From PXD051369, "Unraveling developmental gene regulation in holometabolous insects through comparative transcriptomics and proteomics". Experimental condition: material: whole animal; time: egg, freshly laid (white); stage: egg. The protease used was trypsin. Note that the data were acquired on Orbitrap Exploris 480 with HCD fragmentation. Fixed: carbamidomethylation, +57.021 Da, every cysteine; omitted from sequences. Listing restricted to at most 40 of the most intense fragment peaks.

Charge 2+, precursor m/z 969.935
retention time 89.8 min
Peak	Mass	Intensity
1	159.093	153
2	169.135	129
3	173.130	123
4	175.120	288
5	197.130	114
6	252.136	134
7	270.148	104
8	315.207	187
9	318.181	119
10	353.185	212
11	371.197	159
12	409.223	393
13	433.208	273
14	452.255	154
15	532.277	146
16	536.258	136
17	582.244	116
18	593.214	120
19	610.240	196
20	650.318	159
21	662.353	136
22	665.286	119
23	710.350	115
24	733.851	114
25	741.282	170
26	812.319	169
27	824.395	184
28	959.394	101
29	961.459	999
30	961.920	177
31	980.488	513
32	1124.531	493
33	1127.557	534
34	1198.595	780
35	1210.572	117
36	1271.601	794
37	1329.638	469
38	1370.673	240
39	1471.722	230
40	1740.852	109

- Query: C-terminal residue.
  Arginine, symbol R.

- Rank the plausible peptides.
  WNGDHMAFGVNSVDSFR (prob. 0.99)

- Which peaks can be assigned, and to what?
  Imm-W = 159.093, y1+ = 175.120, y3+ = 409.223, a5+ = 582.244, b5-NH3+ = 593.214, b5+ = 610.240, y6+ = 710.350, y13++ = 733.851, b6+ = 741.282, b7+ = 812.319, y7+ = 824.395, b8+ = 959.394, y9+ = 980.488, y10+ = 1127.557, y11+ = 1198.595, y12+ = 1329.638